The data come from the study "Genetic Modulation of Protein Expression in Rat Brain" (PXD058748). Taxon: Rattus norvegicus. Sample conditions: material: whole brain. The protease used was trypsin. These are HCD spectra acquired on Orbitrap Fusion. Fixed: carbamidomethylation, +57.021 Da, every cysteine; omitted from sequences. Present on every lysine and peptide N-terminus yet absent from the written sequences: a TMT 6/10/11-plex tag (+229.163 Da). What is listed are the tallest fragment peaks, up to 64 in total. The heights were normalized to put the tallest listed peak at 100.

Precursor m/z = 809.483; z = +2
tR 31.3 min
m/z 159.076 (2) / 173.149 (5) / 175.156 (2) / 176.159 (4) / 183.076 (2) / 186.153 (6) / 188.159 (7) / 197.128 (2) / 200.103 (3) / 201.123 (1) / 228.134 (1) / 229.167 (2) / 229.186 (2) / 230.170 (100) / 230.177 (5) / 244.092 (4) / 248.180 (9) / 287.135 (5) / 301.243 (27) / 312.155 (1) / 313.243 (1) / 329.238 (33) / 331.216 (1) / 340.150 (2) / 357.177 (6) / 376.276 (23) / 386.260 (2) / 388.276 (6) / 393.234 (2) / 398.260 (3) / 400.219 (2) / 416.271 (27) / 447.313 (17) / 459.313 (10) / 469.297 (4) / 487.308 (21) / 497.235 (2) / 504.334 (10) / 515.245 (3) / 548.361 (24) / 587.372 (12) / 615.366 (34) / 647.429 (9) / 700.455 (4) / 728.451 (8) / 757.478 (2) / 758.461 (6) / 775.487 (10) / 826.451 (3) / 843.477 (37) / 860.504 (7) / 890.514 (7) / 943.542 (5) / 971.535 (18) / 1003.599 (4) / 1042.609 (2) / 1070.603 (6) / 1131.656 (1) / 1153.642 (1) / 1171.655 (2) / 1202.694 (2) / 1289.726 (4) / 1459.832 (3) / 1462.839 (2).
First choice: VSAQLDQVTAK, 0.99
Formula: C65[13C]8H126N16[15N]2O22 | Calculated mass: 1616.9503 Da | Share of listed intensity explained: 86% | Protein: Early endosome antigen 1 (Eea1, A0A8I6AIN6) | Taxon: Rattus norvegicus | Residues whose order the peaks leave open: none
Peak identities: 230.170 (cleaved tag), 843.477 (b6), 615.366 (b4), 329.238 (b1), 416.271 (b2), 301.243 (a1), 548.361 (y3), 376.276 (y1), 487.308 (b3), 971.535 (b7), 447.313 (y2), 587.372 (a4), 775.487 (y5), 459.313 (a3), 647.429 (y4), 728.451 (b5), 890.514 (y6), 758.461 (y5-NH3), 1070.603 (b8), 357.177 (internal QLD), 388.276 (a2), 287.135 (internal SAQ), 943.542 (a7), 1003.599 (y7), 469.297 (b3-H2O), 244.092 (internal DQ), 1289.726 (y10), 700.455 (a5), 398.260 (b2-H2O), 200.103 (internal AQ), 826.451 (b6-NH3), 400.219 (internal SAQL), 1171.655 (b9), 757.478 (y5-H2O), 159.076 (internal SA), 1042.609 (a8), 1202.694 (y9), 1153.642 (b9-H2O), 1131.656 (y8), 228.134 (internal QV), 201.123 (internal VT)